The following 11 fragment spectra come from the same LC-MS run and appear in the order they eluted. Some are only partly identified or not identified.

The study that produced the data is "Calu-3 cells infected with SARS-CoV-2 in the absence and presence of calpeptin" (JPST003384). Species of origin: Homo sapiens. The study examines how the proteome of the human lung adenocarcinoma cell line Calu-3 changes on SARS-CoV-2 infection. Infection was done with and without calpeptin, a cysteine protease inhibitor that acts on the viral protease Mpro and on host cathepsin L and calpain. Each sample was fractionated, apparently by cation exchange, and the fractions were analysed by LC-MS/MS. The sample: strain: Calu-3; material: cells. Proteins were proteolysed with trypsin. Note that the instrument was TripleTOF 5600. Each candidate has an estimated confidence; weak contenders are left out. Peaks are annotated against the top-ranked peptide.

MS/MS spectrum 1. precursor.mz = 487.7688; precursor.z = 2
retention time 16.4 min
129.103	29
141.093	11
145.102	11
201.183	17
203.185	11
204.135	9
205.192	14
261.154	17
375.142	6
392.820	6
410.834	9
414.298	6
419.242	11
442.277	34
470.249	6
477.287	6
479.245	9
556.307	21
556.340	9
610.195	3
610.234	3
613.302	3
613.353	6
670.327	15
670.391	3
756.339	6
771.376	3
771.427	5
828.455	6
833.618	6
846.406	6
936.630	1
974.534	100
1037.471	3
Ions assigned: no ion series assigned
Proposed sequence: not identified
Precursor neutral mass: 973.523 Da

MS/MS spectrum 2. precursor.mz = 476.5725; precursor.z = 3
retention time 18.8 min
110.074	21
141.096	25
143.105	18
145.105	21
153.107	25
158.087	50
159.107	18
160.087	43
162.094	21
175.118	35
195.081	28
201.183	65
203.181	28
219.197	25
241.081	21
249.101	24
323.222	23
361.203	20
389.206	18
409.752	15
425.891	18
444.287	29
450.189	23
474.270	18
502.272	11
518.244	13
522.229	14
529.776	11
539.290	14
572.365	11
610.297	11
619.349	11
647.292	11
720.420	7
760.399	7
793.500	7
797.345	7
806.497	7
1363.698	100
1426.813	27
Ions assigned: no ion series assigned
Proposed sequence: unidentified
Precursor neutral mass: 1426.696 Da

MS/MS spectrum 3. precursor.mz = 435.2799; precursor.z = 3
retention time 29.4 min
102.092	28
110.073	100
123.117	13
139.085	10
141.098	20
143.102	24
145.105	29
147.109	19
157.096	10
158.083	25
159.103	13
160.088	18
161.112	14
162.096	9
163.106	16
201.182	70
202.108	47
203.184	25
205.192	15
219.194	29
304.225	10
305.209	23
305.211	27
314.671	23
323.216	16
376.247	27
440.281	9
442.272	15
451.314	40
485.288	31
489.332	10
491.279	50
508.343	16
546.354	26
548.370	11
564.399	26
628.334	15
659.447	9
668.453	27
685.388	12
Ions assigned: 110.073 [immonium H], 305.211 [cleaved tag], 376.247 [b(1)], 451.314 [y(1)], 489.332 [b(2)], 508.343 [y(2)], 546.354 [b(3)], 659.447 [b(4)]
Proposed sequence: (+304.21)-ALGLHGK(+304.21)
Certainty: fairly high, 85%
Could also be: none close
Precursor neutral mass: 1302.818 Da

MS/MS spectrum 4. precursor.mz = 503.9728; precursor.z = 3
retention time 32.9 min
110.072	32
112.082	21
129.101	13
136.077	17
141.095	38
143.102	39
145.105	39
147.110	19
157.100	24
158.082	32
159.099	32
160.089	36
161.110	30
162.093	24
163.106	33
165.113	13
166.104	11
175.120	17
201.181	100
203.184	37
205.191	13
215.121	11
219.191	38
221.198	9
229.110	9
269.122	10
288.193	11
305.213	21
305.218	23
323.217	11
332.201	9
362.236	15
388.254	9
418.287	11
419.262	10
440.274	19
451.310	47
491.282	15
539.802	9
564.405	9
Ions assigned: no ion series assigned
Proposed sequence: no peptide assigned
Precursor neutral mass: 1508.897 Da

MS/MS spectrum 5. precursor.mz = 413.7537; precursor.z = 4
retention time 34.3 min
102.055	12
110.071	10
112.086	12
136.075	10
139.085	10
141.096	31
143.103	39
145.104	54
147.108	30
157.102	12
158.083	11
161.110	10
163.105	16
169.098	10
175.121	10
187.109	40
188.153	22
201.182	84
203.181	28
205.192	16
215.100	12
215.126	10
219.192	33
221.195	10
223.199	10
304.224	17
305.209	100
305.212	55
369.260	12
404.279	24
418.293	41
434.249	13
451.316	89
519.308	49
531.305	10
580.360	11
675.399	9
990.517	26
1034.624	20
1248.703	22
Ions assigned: 102.055 [immonium E], 112.086 [immonium R-NH3], 305.212 [cleaved tag], 404.279 [b(1)], 451.316 [y(1)], 519.308 [b(2)], 580.360 [y(2)], 1034.624 [y(6)], 1248.703 [y(8)]
Proposed sequence: (+304.21)-VDVANRLEK(+304.21)
Certainty: medium, 80%
Could also be: none close
Precursor neutral mass: 1650.986 Da

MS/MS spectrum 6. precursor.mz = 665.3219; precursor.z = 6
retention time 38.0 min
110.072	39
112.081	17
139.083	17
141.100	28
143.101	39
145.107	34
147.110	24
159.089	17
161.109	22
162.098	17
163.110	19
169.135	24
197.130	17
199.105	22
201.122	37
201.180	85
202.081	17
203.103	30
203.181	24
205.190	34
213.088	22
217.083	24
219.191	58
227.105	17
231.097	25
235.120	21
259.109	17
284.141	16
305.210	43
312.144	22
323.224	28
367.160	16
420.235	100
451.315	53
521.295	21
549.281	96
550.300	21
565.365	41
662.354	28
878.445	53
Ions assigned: 110.072 [immonium H], 305.210 [cleaved tag], 420.235 [b(1)], 451.315 [y(1)], 521.295 [a(2)], 549.281 [b(2)], 565.365 [y(2)], 662.354 [b(3)], 878.445 [b(5)]
Proposed sequence: (+304.21)-DELTDLDQSNVTEETPEGEEHHPVADTENK(+304.21)
Certainty: low, 60%
Could also be: none close
Precursor neutral mass: 3985.888 Da

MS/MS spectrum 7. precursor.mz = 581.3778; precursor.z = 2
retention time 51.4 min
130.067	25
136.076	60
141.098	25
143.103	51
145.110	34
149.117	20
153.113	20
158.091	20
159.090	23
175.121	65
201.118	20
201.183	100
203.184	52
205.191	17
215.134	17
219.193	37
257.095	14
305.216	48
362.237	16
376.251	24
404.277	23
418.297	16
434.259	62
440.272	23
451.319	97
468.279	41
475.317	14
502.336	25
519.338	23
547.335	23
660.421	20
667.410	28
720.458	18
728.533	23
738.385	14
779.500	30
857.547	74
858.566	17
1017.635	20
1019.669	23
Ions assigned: 158.091 [y(1)-NH3], 175.121 [y(1)], 305.216 [cleaved tag], 434.259 [b(1)], 502.336 [y(4)], 519.338 [a(2)], 547.335 [b(2)], 660.421 [b(3)]
Proposed sequence: (+304.21)-ELLTLIR
Certainty: very low, 25%
Could also be: none close
Precursor neutral mass: 1160.741 Da

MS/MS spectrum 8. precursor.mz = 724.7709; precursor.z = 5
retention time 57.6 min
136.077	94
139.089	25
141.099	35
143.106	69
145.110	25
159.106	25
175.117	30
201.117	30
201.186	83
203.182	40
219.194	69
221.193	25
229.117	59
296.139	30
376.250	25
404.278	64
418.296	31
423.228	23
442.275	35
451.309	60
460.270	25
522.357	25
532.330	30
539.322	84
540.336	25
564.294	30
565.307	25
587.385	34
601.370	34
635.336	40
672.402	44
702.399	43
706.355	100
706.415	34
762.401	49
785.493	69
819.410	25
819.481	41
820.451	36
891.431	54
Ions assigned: 136.077 [immonium Y], 175.117 [y(1)], 442.275 [y(4)], 539.322 [y(5)], 564.294 [b(3)], 635.336 [b(4)], 702.399 [y(6)], 706.355 [b(5)]
Proposed sequence: (+304.21)-SGDAAIVEMVPGK(+304.21)PMC(+45.99)VESFSQYPPLGR
Certainty: fairly high, 90%
Could also be: none close
Precursor neutral mass: 3618.818 Da

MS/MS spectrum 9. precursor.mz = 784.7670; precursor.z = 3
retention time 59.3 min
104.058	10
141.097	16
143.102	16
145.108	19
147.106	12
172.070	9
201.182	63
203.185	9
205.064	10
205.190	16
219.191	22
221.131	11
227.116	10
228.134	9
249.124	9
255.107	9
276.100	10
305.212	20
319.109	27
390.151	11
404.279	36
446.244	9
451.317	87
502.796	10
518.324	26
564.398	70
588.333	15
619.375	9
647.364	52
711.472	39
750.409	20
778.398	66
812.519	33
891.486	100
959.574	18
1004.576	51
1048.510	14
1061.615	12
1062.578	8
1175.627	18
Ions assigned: 172.070 [int. GGG], 205.064 [int. GM(+15.99)], 228.134 [int. IGG], 249.124 [int. FT], 276.100 [int. GM(+15.99)A], 305.212 [cleaved tag], 404.279 [b(1)], 451.317 [y(1)], 518.324 [b(2)], 564.398 [y(2)], 619.375 [a(3)], 647.364 [b(3)], 711.472 [y(3)], 750.409 [a(4)], 778.398 [b(4)], 812.519 [y(4)], 891.486 [b(5)], 959.574 [y(5)], 1004.576 [b(6)], 1061.615 [b(7)], 1175.627 [b(9)]
Proposed sequence: (+304.21)-VNEMIIGGGM(+15.99)AFTFLK(+304.21)
Certainty: fairly high, 95%
Could also be: none close
Precursor neutral mass: 2351.279 Da

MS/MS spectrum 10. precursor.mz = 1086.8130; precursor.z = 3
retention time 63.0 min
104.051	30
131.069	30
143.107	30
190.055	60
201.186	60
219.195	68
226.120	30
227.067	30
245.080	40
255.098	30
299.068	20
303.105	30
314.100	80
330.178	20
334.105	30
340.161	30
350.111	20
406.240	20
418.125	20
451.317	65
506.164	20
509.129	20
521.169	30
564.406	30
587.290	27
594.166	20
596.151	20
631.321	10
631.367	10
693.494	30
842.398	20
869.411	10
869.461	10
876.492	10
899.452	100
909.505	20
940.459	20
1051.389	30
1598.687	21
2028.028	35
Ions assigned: 104.051 [immonium M], 303.105 [b(2)], 334.105 [int. DMS], 340.161 [int. PQN], 418.125 [b(3)], 451.317 [y(1)], 564.406 [y(2)], 899.452 [y(5)]
Proposed sequence: (+42.01)-MEDSM(+15.99)DMDMSPLRPQNYLFGC(+45.99)ELK(+304.21)
Certainty: very low, 25%
Could also be: (+42.01)-MEDSMDM(+15.99)DMSPLRPQNYLFGC(+45.99)ELK(+304.21) (very low, 20%); (+42.01)-MEDSMDMDM(+15.99)SPLRPQNYLFGC(+45.99)ELK(+304.21) (very low, 15%)
Localization is not certain.
Precursor neutral mass: 3257.417 Da

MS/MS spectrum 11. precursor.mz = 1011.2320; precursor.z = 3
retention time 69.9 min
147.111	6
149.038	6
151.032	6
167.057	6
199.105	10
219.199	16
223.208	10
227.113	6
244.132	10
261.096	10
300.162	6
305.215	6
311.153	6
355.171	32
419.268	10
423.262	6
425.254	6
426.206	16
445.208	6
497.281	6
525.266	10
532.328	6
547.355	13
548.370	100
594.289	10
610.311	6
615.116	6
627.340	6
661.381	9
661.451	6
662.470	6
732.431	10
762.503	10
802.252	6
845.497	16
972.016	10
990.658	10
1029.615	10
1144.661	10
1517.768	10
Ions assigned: 525.266 [int. PEQAV], 548.370 [y(2)], 661.381 [b(3)], 661.451 [y(3)], 732.431 [b(4)], 762.503 [y(4)], 845.497 [b(5)], 1029.615 [b(7)], 1144.661 [b(8)]
Proposed sequence: (+304.21)-NLEALALDLMEPEQAVDLTLPK(+304.21)
Certainty: fairly high, 90%
Could also be: none close
Precursor neutral mass: 3030.674 Da